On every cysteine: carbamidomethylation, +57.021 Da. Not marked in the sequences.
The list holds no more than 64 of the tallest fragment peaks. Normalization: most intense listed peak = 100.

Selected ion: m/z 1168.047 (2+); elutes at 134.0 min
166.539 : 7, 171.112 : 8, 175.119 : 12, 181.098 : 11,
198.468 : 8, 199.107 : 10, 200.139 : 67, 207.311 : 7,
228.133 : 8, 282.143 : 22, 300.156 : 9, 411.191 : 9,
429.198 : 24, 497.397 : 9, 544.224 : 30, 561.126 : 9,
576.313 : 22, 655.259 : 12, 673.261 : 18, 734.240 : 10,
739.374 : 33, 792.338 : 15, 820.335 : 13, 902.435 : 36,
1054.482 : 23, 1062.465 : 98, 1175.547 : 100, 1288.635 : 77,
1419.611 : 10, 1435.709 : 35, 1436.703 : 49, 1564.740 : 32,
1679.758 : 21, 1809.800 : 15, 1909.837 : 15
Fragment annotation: 171.11: PT-CO internal, 175.12: y1, 181.10: PT-H2O internal, 199.11: PT internal, 200.14: a2, 228.13: b2, 282.14: PTT-H2O internal, 300.16: PTT internal, 429.20: PTTE internal, 544.22: PTTED internal, 576.31: y5, 739.37: y6, 902.44: y7, 1054.48: y17(2+), 1062.47: y8, 1175.55: y9, 1288.64: y10, 1435.71: y11, 1436.70: y11+i, 1564.74: y12, 1679.76: y13, 1909.84: y15
Possible identities: {"NIPTTEDEFLLCYYSNSLR": "near certain"}
Mods: only the fixed ones
Share of listed intensity explained: 84%
Bond coverage: 12 of 18
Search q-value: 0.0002
Taxon: Homo sapiens
Measured neutral mass: 2334.079 Da
Order not shown by the fragments: N1-I2, P3-T4, T5-E6, S15-L18

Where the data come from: The sample was obtained from Homo sapiens. Digestion of the proteins employed trypsin. Spectrometer: Orbitrap Fusion Lumos.